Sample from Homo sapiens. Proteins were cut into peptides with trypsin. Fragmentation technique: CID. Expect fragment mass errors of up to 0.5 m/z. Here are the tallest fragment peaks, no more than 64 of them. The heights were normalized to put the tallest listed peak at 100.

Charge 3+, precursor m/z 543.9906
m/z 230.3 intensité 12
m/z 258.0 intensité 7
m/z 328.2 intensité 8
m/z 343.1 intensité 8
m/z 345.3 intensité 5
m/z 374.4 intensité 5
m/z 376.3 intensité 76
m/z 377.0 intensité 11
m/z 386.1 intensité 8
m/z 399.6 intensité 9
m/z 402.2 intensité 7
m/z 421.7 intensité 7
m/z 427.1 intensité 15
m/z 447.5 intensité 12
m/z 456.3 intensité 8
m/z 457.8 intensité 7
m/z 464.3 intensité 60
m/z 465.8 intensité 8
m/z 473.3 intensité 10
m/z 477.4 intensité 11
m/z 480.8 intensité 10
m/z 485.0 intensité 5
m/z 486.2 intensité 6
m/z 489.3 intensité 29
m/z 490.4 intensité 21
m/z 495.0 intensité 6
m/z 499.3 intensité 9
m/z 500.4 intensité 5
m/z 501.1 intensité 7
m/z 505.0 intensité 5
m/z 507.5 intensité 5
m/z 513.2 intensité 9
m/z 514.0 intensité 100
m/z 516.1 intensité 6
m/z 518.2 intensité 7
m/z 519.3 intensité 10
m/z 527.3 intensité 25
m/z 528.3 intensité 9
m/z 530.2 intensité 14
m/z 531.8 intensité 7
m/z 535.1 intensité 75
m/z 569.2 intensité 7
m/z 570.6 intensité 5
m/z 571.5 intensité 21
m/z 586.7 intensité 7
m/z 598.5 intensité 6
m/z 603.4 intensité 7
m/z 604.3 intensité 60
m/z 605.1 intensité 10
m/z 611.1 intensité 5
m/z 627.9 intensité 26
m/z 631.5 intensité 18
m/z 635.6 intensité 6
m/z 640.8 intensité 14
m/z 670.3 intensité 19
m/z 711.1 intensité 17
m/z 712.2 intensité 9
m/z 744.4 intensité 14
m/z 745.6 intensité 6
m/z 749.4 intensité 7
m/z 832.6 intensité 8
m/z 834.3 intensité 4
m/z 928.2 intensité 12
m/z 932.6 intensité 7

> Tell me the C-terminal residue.
K, lysine.

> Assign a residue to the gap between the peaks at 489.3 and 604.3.
Taking the difference yields 115.0, in agreement with aspartate (D), residue mass 115.0.

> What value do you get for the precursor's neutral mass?
(m/z − 1.00728) × 3 = 1628.950 Da.

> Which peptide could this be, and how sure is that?
[+229.1629]-NNLVQEVDLK[+229.1629] (very high, 99%)

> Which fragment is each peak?
376.3: y1; 464.3: b6 2+; 480.8: y6 2+; 489.3: y2; 514.0: b7 2+; 530.2: y7 2+; 571.5: b8 2+ or b3; 604.3: y3; 605.1: y3 13C; 627.9: b9 2+; 670.3: b4; 832.6: y5